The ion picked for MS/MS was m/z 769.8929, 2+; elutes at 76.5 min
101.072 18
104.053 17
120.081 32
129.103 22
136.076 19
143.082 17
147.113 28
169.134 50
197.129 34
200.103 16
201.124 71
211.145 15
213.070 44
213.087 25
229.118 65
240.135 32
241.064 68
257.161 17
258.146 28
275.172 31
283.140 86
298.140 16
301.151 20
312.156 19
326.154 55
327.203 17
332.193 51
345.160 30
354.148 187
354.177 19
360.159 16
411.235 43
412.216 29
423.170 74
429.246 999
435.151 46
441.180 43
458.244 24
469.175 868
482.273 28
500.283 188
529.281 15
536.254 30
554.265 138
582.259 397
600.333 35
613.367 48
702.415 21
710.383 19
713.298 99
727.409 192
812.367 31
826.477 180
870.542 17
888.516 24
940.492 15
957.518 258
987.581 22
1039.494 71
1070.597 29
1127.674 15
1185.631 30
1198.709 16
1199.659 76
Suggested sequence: C(pyrocam)PIDIMVNLAPGQK (75%)
Precursor neutral mass: 1537.771 Da
Peaks accounted for: 101.072: imm(Q), 104.053: imm(M), 129.103: y1-18, 147.113: y1, 201.124: ID-28 internal, 211.145: PI internal, 213.070: a2, 229.118: ID internal, 241.064: b2, 257.161: y2-18, 258.146: y2-17, 275.172: y2, 283.140: PGQ internal, 326.154: a3, 327.203: VNL internal, 332.193: y3, 345.160: MVN internal, 354.148: b3, 354.177: APGQ internal, 360.159: DIM internal, 411.235: y4-18, 412.216: y4-17, 429.246: y4, 441.180: a4, 458.244: IMVN internal, 469.175: b4, 500.283: y5, 554.265: a5, 582.259: b5, 613.367: y6, 710.383: y7-17, 713.298: b6, 727.409: y7, 812.367: b7, 826.477: y8, 940.492: y9-17, 957.518: y9, 1039.494: b9, 1070.597: y10, 1185.631: y11

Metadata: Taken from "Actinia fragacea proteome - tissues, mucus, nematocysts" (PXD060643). Organism of origin: Actinia fragacea. Sample conditions: extract: SDT buffer protein extract, trypsin digest. Proteolysis was carried out with trypsin. The peptide ions were fragmented by HCD; the mass spectrometer was Q Exactive HF.